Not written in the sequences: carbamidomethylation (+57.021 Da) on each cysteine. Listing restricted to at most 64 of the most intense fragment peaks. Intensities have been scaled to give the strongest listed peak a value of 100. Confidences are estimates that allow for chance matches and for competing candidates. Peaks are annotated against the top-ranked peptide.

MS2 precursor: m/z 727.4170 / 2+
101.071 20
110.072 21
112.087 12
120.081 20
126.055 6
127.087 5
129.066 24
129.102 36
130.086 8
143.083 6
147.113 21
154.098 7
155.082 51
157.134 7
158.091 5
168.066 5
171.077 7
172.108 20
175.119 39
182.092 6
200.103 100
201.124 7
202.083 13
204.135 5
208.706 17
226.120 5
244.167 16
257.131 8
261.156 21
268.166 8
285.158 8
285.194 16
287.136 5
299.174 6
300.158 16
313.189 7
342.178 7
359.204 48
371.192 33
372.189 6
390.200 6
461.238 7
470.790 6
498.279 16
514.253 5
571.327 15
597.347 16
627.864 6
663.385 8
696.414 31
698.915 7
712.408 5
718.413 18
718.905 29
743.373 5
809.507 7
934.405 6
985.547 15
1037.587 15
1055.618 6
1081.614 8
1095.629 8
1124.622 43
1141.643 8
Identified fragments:
  175.12 y1
  359.20 y3
  470.79 y8^2+
  1141.64 y10
  571.33 y10^2+
  627.86 y11^2+
  663.39 y12^2+
  698.92 y13^2+
  129.07 b2
  200.10 b3
  313.19 b4
  1095.63 b11
  158.09 y1-NH3
  342.18 y3-NH3
  498.28 y4-NH3
  597.35 y5-NH3
  696.41 y6-NH3
  809.51 y7-NH3
  1037.59 y9-NH3
  1124.62 y10-NH3
  182.09 b3-H2O
  101.07 a2
  172.11 a3
  285.19 a4
  718.41 parent-H2O^2+
  718.91 parent-NH3^2+
  143.08 int. AA
  201.12 int. IS
  202.08 int. SN
  112.09 Imm-R-NH3
Top candidate: GAAISNNIVVRPSR
ID confidence: 0.99
Other contenders: -
Mass error: +2.3 ppm | Backbone bonds with an ion: 7 of 13 | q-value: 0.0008 | Taxon: Felis catus | Neutral mass: 1452.819 Da | Order not shown by the fragments: S5-N6, N7-R11, P12-S13

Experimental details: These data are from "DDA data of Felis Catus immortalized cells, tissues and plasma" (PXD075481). Sample from Felis catus. Sample details: material: brain tissue; health: healthy. The proteins had been digested by trypsin. Fragment spectra were generated by HCD and measured on Q Exactive HF.